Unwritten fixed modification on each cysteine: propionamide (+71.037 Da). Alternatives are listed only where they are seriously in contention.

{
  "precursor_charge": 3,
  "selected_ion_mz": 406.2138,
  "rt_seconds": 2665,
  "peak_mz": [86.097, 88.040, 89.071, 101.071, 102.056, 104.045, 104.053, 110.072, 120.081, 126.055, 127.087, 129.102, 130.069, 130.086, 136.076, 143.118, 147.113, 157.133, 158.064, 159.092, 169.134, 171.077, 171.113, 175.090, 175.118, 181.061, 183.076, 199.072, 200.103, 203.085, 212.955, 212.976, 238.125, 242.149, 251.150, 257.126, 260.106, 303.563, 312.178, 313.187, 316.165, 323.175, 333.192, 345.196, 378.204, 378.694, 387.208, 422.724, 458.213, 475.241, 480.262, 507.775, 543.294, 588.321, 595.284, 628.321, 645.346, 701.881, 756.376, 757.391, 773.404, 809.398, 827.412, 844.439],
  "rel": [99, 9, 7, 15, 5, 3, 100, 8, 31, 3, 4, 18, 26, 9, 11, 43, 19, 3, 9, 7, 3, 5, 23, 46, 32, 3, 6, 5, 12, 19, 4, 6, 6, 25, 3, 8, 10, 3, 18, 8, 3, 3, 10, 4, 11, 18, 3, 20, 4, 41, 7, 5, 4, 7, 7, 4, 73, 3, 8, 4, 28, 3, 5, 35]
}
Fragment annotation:
ion	m/z
immonium L/I	86.097
immonium Q	101.071
immonium M	104.053
immonium H	110.072
immonium Y	136.076
int(GI-CO)	143.118
int(GI)	171.113
a2+	175.090
y1+	175.118
int(AQ)	200.103
b2+	203.085
y3++	238.125
int(AGI)	242.149
int(AQG)	257.126
b3+	260.106
y2+	312.178
int(IAQ)	313.187
y5++	323.175
y6-NH3++	378.694
y6++	387.208
y7++	422.724
y3-NH3+	458.213
y3+	475.241
y9++	507.775
y10++	543.294
y4+	588.321
y5-NH3+	628.321
y5+	645.346
y6-NH3+	756.376
y6+	773.404
y7-NH3+	827.412
y7+	844.439
Peptide call: MAGIAQGIYHR, probability 99%
PTMs: none
Explained intensity: 75%
Bonds covered: 10 of 10
From protein: Acyl-CoA dehydrogenase family member 11 (ACAD11, Q0P5G8)
Species: Bos taurus
Measured neutral mass: 1215.620 Da
Order taken from the database: none

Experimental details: The sample comes from Bos taurus. The sample: strain: German Holstein; material: kidney cortex and medulla; medium: total mixed ration, 15% crude protein. Protease: trypsin. The experiment used Q Exactive HF as its mass spectrometer.